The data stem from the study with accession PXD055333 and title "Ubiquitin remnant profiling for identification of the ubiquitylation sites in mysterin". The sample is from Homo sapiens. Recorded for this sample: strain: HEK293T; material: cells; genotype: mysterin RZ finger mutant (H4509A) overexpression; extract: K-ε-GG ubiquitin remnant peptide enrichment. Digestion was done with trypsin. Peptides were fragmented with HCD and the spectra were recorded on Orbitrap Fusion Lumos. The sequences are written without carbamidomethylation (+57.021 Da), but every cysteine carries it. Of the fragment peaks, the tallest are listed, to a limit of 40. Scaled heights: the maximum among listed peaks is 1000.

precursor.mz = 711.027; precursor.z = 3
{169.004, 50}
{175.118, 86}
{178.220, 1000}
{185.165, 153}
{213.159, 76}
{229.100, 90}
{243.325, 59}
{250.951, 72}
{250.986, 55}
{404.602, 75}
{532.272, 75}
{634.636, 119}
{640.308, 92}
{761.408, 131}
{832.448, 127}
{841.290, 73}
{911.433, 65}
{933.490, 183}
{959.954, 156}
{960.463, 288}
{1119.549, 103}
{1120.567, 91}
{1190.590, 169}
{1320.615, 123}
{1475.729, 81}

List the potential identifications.
VLPMNTGVEAGETACK(+114.04)LAR
Reliability: 0.99
Next best: none

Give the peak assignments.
[(175.118, "y1"), (185.165, "a2"), (213.159, "b2"), (640.308, "y17+++"), (761.408, "y5"), (832.448, "y6"), (911.433, "y16++"), (933.490, "y7"), (959.954, "y17++"), (960.463, "y17++ isotope"), (1119.549, "y9"), (1190.590, "y10"), (1475.729, "y13")]